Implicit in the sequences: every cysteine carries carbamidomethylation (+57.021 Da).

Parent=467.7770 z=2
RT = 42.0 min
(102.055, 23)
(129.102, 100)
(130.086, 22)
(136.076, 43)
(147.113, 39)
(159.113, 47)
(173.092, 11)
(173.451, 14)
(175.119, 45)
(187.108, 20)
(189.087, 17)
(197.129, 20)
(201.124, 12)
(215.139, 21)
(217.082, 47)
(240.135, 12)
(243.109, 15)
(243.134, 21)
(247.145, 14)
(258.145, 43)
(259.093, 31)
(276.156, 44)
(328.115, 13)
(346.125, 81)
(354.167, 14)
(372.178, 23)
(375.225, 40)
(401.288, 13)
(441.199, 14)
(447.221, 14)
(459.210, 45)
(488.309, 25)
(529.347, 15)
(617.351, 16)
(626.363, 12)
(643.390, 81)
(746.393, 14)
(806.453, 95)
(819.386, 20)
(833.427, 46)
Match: KYNQLLR (almost certain, 99%)
PTMs: none
Formula: C42H71N13O11
Cleavages seen: 5 of 6
Protein: Enolase (eno, Q8RI55)
Species: Fusobacterium nucleatum
Measured neutral mass: 933.539 Da
Residues whose order the peaks leave open: none
Fragment ions: 136.076 -> immonium Y | 175.119 -> y1 | 401.288 -> y3 | 529.347 -> y4 | 626.363 -> y5-NH3 | 643.390 -> y5 | 806.453 -> y6

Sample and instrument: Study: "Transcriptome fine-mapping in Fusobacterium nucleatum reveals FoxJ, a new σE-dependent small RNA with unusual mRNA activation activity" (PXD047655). The sample was taken from Fusobacterium nucleatum subsp. nucleatum ATCC 23726. Conditions of this sample: strain: ATCC 23726; material: cells; genome: NZ_CP028109.1. Proteins were subjected to digestion with trypsin. MS/MS on Orbitrap Fusion, fragmentation by HCD.